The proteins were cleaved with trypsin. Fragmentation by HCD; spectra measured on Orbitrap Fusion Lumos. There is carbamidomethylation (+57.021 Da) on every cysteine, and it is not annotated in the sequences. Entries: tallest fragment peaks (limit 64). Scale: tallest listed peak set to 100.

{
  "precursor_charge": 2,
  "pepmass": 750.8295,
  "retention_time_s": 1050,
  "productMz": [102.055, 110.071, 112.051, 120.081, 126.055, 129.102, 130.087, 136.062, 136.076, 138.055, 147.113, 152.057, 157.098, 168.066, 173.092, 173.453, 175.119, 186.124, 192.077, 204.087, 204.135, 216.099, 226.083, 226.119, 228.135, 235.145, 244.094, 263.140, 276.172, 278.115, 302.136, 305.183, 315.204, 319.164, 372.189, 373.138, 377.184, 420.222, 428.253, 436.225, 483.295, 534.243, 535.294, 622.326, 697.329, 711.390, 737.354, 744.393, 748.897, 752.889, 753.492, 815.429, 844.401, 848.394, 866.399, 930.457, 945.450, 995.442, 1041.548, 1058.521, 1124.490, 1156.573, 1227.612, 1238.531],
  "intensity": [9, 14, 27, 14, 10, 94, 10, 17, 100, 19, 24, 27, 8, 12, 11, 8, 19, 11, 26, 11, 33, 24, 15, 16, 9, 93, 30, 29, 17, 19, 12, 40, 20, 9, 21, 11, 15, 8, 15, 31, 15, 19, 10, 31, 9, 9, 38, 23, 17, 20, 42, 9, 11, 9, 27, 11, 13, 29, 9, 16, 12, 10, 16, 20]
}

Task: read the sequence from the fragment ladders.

The precursor sits at m/z 750.8295 with charge 2+, so the neutral mass is 1499.644 Da.

Reading from the C-terminal end, the y series starts at water plus a proton (19.018):
y1 147.113: +128.095 = K
y2 204.135: +57.022 = G
y3 305.183: +101.048 = T
y4 436.225: +131.042 = M
y5 535.294: +99.069 = V
y6 622.326: +87.032 = S
y7 737.354: +115.028 = maybe D
y8 866.399: +129.045 = E
y9 995.442: +129.043 = E
y10 1124.490: +129.048 = E
y11 1238.531: +114.041 = N
Difference between MH+ and the last y ion: 262.12 = possibly V + Y (order not shown)

b ladder (N-terminus first), start = proton (1.007):
b2 263.140: +262.133 = possibly V + Y (order not shown)
b3 377.184: +114.044 = N

What the steps support is <gap 262.133>NEEE<gap 115.028>SVMTGK; they leave the rest open.

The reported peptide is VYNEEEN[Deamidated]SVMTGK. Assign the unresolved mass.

262.133 Da is VY, whose residues add up to 262.132.
115.028 Da is N[Deamidated], whose residues add up to 115.027.
The peptide's calculated mass is 1499.645 Da.

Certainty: near certain
Fragment matches:
- 147.113: y1
- 204.135: y2
- 305.183: y3
- 436.225: y4
- 535.294: y5
- 622.326: y6
- 737.354: y7
- 866.399: y8
- 995.442: y9
- 1124.490: y10
- 1238.531: y11
- 263.140: b2
- 377.184: b3
- 129.102: y1-H2O
- 130.087: y1-NH3
- 186.124: y2-H2O
- 848.394: y8-H2O
- 235.145: a2
- 216.099: internal-NE-CO
- 226.083: internal-NE-H2O
- 244.094: internal-NE
- 278.115: internal-YN
- 302.136: internal-N[Deamidated]SV
- 373.138: internal-NEE
- 102.055: imm(E)
- 136.076: imm(Y)